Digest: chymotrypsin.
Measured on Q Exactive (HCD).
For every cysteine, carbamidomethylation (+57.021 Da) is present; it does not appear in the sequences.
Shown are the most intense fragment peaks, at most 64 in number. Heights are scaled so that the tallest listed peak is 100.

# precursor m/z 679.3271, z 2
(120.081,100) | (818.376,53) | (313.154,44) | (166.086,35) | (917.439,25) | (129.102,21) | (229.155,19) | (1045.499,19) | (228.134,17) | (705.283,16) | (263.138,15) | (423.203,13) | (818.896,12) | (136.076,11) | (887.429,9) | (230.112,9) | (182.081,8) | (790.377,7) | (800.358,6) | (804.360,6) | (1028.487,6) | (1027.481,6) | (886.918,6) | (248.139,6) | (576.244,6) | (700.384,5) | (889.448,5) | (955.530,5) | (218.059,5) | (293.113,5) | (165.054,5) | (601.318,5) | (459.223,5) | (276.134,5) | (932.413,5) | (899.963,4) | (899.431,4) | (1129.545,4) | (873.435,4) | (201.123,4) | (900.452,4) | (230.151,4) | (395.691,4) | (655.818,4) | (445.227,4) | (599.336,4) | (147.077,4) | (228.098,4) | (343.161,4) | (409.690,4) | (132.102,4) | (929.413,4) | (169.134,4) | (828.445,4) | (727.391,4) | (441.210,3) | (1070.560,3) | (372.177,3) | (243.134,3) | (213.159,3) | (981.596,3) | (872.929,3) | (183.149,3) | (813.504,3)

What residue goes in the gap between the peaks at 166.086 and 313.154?
Gap 147.068: phenylalanine (F), residue mass 147.068.

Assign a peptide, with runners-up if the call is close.
GCTKEEIVQFF (confidence 99%)

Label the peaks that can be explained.
y1 at 166.086; y2 at 313.154; y3 at 441.210; b2 at 218.059; b5 at 576.244; b6 at 705.283; b7 at 818.376; b7^2 at 409.690; b8 at 917.439; b8^2 at 459.223; b9 at 1045.499; y3-18 at 423.203; b7-18 at 800.358; b8-18 at 899.431; b9-18 at 1027.481; a7 at 790.377; a8 at 889.448; int. IV at 213.159; int. VQ at 228.134; int. TK at 230.151; int. EI at 243.134; int. QF-28 at 248.139; int. QF at 276.134; int. EEI at 372.177; imm(F) at 120.081; b9-18 13C at 1028.487

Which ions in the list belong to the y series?
y1, y2 and y3.